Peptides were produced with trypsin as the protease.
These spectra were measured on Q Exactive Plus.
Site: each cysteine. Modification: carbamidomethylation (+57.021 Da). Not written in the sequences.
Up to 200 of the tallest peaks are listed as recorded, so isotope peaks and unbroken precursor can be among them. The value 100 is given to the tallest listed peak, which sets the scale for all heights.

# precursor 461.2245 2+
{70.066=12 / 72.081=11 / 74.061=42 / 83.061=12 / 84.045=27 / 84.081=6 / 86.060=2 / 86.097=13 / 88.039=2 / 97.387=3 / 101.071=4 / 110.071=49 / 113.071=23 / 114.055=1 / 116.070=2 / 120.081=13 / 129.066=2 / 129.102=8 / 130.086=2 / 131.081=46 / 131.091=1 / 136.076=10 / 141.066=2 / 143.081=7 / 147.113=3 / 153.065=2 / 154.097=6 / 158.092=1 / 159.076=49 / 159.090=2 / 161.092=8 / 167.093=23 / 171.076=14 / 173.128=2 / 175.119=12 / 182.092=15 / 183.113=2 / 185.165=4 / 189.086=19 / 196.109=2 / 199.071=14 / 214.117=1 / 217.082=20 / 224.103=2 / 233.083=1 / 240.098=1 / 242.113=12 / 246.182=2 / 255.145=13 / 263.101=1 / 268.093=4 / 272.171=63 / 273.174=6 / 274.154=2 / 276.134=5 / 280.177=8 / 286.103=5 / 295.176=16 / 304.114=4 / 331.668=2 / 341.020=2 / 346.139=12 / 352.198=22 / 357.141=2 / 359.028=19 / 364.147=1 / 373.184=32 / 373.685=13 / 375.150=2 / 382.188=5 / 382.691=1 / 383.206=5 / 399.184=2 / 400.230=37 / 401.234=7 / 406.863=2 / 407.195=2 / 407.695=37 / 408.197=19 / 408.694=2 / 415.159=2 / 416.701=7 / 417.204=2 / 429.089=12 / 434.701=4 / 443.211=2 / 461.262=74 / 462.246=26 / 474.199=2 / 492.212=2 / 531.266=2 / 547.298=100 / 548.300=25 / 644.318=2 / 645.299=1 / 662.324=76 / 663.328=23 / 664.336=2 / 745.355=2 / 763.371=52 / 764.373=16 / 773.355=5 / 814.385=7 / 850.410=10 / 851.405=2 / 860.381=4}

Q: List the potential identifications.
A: ASTDFQPR (0.99)

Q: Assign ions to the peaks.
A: 70.066: immonium P; 74.061: immonium T; 84.045: immonium Q-NH3; 88.039: immonium D; 101.071: immonium Q; 120.081: immonium F; 131.081: a(2); 141.066: b(2)-H2O; 158.092: y(1)-NH3; 159.076: b(2); 161.092: internal ST-CO; 171.076: internal ST-H2O; 175.119: y(1); 189.086: internal ST; 199.071: internal TD-H2O; 217.082: internal TD; 242.113: b(3)-H2O; 255.145: y(2)-NH3; 263.101: internal DF; 272.171: y(2); 273.174: y(2) iso1; 274.154: y(4)(2+); 276.134: internal FQ; 286.103: internal STD-H2O; 304.114: internal STD; 331.668: y(5)(2+); 346.139: internal TDF-H2O; 357.141: b(4)-H2O; 364.147: internal TDF; 373.184: y(6)-H2O(2+); 373.685: y(6)-H2O(2+) iso1; 375.150: b(4); 382.188: y(6)(2+); 382.691: y(6)(2+) iso1; 383.206: y(3)-NH3; 400.230: y(3); 401.234: y(3) iso1; 416.701: y(7)-H2O(2+); 417.204: y(7)-H2O(2+) iso1; 492.212: internal TDFQ; 547.298: y(4); 548.300: y(4) iso1; 644.318: y(5)-H2O; 645.299: y(5)-NH3; 662.324: y(5); 663.328: y(5) iso1; 664.336: y(5) iso2; 745.355: y(6)-H2O; 763.371: y(6); 764.373: y(6) iso1; 850.410: y(7)

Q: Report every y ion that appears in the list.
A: y1, y2, y3, y4, y5, y6 and y7.